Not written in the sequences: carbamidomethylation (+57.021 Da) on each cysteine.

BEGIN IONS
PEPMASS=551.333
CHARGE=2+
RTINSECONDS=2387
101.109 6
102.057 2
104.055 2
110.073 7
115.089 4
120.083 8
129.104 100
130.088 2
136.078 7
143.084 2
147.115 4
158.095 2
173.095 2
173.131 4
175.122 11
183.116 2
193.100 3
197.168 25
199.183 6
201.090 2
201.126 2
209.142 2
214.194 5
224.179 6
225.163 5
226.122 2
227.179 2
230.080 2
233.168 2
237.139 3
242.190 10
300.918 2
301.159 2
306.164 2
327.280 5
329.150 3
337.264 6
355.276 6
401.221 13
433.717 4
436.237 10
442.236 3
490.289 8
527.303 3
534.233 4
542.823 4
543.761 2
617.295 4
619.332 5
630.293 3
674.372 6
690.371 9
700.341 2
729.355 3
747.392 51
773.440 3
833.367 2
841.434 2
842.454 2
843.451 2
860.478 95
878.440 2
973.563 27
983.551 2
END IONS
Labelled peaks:
- a1, 101.109
- imm E, 102.057
- imm M, 104.055
- y1-NH3, 158.095
- internal AE-CO, 173.095
- y1, 175.122
- internal II-CO, 199.183
- internal AE, 201.090
- a2, 214.194
- b2-H2O, 224.179
- b2-NH3, 225.163
- internal II, 227.179
- b5-H2O++, 233.168
- b2, 242.190
- y2, 306.164
- a3, 327.280
- internal GAEA, 329.150
- b3-H2O, 337.264
- b3, 355.276
- y4, 490.289
- precursor-NH3++, 542.823
- y5, 619.332
- y6, 690.371
- y7, 747.392
- y8-NH3, 843.451
- y8, 860.478
- y9, 973.563
Putative peptide: KIIGAEALMR
P(correct): 0.90
Alternative assignments: KLIGAEALMR (0.10)
Theoretical neutral mass: 1100.6376 Da
Intensity explained: 53%
Backbone bonds with an ion: 8 of 9
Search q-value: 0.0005
Neutral mass: 1100.651 Da
Stretches of unproven order: A7-L8

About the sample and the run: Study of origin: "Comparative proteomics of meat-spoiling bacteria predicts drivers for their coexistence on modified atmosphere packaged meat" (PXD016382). Conditions of this sample: material: bacterial cells; medium: meat simulation medium; time: exponential growth phase. Enzymatic digestion was performed using trypsin. The peptide ions were fragmented by HCD; the mass spectrometer was Q Exactive HF-X.